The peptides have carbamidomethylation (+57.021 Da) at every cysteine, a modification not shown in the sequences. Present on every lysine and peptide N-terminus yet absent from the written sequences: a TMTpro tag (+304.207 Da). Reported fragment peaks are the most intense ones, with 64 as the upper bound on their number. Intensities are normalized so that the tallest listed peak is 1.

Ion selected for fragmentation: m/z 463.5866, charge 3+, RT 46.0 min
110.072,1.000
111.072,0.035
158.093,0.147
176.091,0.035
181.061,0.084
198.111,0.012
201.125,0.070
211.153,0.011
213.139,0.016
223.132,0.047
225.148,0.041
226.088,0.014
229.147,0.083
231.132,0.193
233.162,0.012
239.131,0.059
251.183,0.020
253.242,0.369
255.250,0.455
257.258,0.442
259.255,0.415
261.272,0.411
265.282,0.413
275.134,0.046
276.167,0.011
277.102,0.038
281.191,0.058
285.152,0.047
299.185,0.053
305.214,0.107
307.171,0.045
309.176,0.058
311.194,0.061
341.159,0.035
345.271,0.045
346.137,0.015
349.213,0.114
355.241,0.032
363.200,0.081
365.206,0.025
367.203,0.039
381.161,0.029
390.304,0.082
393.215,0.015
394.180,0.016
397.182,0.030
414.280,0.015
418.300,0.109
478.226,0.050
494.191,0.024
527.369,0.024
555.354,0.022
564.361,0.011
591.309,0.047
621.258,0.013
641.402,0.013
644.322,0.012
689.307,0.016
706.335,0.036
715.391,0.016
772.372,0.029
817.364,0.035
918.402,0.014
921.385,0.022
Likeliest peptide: LHQDIDSTR (prob. 90%)
Cleavages seen: 7 of 8
Peptide ends: one end was not made by the enzyme
Peak identities: 110.072: imm. H, 158.093: y1-NH3, 276.167: y2, 305.214: tag ion, 363.200: y3, 390.304: a1, 418.300: b1, 478.226: y4, 527.369: a2, 555.354: b2, 591.309: y5, 689.307: y6-NH3, 706.335: y6, 817.364: y7-NH3

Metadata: The sample analysed here came from Cricetulus griseus. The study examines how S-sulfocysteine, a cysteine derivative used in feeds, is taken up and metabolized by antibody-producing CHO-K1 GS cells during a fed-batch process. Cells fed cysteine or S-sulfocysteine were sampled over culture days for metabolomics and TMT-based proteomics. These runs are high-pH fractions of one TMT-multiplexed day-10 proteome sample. The sample: run type: fraction series; strain: CHO-K1 GS; material: cells; extract: tryptic peptides, high pH reversed-phase fraction; fraction: fraction 1. The protease here was trypsin. Acquired on timsTOF Pro.